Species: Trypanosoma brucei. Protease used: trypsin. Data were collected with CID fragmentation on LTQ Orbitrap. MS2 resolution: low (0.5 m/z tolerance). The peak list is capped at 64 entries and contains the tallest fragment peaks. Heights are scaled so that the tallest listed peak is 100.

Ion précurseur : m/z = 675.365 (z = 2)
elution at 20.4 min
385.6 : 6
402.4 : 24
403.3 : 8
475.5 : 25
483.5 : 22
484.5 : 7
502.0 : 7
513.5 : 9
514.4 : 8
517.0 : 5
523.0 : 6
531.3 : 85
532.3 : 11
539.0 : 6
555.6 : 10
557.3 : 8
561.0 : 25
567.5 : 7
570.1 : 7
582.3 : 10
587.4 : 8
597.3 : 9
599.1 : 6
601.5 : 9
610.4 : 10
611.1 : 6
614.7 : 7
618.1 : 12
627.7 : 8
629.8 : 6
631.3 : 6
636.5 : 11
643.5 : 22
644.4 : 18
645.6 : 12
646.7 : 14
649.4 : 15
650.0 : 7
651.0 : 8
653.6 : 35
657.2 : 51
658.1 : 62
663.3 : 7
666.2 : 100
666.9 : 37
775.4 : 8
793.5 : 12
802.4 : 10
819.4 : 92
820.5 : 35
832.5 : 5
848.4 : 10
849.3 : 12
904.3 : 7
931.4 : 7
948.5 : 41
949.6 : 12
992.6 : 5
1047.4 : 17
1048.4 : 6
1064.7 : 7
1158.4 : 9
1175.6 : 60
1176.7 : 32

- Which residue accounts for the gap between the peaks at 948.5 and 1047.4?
  The spacing of 98.9 matches valine (V), whose residue mass is 99.1.

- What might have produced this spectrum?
  LGTERFDEVKR
Confidence: firm

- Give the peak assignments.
  y3 (402.4), y4 (531.3), y6 (793.5), y7²⁺ (475.5), b5 (557.3), b7 (819.4), b8 (948.5), b9 (1047.4), b10 (1175.6), y4-H2O (513.5), y6-H2O (775.4), b7-NH3 (802.4), prec-H2O²⁺ (666.2), y3 13C (403.3), y4 13C (532.3), b7 13C (820.5), b9 13C (1048.4), b10 13C (1176.7)

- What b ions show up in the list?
  b5, b7, b8, b9 and b10.